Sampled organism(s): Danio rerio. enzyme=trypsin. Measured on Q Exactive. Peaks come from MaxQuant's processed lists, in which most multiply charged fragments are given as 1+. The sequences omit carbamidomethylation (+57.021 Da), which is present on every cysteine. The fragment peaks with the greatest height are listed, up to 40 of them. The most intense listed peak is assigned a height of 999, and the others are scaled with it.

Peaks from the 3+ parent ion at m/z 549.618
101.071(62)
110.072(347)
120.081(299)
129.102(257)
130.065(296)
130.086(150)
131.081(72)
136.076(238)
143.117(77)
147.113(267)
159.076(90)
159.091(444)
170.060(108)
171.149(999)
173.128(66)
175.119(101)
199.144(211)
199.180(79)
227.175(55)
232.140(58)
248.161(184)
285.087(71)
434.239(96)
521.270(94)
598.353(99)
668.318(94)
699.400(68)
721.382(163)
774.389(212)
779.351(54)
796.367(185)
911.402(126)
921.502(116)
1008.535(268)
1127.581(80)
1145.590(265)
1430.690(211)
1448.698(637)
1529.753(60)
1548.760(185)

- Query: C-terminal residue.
  K = lysine.

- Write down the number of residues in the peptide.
  It has 15 residues.

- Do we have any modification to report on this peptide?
  Negative.

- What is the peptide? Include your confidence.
  VVDSTHSSISLSWTK, probability 99%

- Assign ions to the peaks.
    147.113 y1
  248.161 y2
  434.239 y3
  521.270 y4
  721.382 y6
  921.502 y8
  1008.535 y9
  1145.590 y10
  1448.698 y13
  774.389 y14 2+
  199.144 b2
  129.102 y1-H2O
  130.086 y1-NH3
  1127.581 y10-H2O
  1430.690 y13-H2O
  1529.753 y14-H2O
  171.149 a2
  110.072 imm. H
  159.091 imm. W

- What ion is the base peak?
  Peak at m/z 171.149, assigned a2: the first 2 residues (VV), charge 1+, minus CO.

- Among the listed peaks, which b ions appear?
  b2.

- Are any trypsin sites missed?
  Zero.

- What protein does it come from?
  Titin isoform X1 (ttn.2, A0AC58GHF7), residues 18296 to 18310.